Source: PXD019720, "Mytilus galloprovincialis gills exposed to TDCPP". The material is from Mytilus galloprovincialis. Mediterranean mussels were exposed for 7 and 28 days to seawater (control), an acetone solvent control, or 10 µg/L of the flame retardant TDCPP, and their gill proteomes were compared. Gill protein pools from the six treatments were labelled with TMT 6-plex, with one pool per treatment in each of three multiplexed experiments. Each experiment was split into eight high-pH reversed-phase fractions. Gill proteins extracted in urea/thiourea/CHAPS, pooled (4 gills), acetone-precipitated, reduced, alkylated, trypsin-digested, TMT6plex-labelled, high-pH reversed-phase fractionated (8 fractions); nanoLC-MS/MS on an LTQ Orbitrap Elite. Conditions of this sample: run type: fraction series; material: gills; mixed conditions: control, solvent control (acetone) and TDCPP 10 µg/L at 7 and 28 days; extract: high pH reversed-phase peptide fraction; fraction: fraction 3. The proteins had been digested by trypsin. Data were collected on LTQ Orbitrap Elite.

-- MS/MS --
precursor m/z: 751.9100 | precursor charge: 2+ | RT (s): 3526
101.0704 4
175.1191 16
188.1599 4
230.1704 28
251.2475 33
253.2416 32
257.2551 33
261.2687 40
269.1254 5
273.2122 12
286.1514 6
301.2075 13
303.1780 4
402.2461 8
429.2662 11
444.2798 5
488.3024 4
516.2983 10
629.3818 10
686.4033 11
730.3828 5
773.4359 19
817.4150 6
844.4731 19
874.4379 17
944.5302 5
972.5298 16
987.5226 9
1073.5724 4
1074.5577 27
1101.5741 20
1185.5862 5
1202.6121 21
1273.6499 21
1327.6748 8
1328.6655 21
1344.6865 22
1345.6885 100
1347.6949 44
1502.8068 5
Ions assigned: 175.1191 y1, 303.1780 y2, 402.2461 y3, 730.3828 y6, 817.4150 y7, 874.4379 y8, 987.5226 y9, 1074.5577 y10, 1202.6121 y11, 301.2075 b1, 429.2662 b2, 516.2983 b3, 629.3818 b4, 686.4033 b5, 773.4359 b6, 844.4731 b7, 972.5298 b8, 1101.5741 b9, 286.1514 y2-NH3, 1185.5862 y11-NH3, 273.2122 a1, 488.3024 a3, 944.5302 a8, 1073.5724 a9, 1502.8068 parent, 101.0704 imm(Q), 230.1704 tag ion
Best hit: [TMT6plex]-AQSLGSAQEVQR
Conf.: 0.99
PTMs: a TMT 6/10/11-plex tag on the N-terminus
Elemental formula: C59[13C]4H108N19[15N]O22
From protein: Spectrin alpha (MGAL_10B045158, A0A8B6D810)
Neutral mass: 1501.805 Da